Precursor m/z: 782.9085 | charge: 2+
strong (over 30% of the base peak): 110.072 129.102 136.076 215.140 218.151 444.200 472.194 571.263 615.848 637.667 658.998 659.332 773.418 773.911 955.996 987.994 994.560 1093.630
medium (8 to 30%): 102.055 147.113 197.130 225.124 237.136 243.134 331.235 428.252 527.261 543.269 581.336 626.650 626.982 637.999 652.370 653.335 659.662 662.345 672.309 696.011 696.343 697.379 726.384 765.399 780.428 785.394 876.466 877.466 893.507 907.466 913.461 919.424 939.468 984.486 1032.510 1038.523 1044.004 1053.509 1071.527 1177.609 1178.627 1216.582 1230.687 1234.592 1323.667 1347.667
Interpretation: GNYHVTLQASYIAK (secure, 99%)
Molecular formula: C71H109N19O21
Calculated mass: 1563.8045 Da
Share of listed intensity explained: 57%
Bonds covered: 12 of 13
Taxon: Methanococcus maripaludis
Order not fixed by the main ion series: G1-N2
Annotation: {"Imm-H": 110.072, "y1-H2O": 129.102, "Imm-Y": 136.076, "y1": 147.113, "int. TL-H2O": 197.130, "int. TL": 215.140, "y2": 218.151, "int. HV": 237.136, "y3": 331.235, "a4": 444.200, "b4": 472.194, "b10-H2O^2": 527.261, "a5": 543.269, "b5": 571.263, "y5": 581.336, "y11^2": 615.848, "y6": 652.370, "b6": 672.309, "y12^2": 697.379, "p-H2O^2": 773.911, "y7": 780.428, "b7": 785.394, "y8": 893.507, "b8": 913.461, "b9": 984.486, "y9": 994.560, "b10-H2O": 1053.509, "b10": 1071.527, "y10": 1093.630, "b11-H2O": 1216.582, "y11": 1230.687, "b11": 1234.592, "b12": 1347.667}

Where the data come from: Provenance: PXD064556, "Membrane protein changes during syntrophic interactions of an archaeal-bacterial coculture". The study covers Nitratidesulfovibrio vulgaris str. Hildenborough and Methanococcus maripaludis S2. Experimental condition: treatment: monoculture; material: whole cells; medium: CCMA medium, anaerobic, 37 °C; time: stationary phase. Proteolysis was carried out with trypsin. The measurements used Orbitrap Exploris 480 as the mass spectrometer and HCD for fragmentation.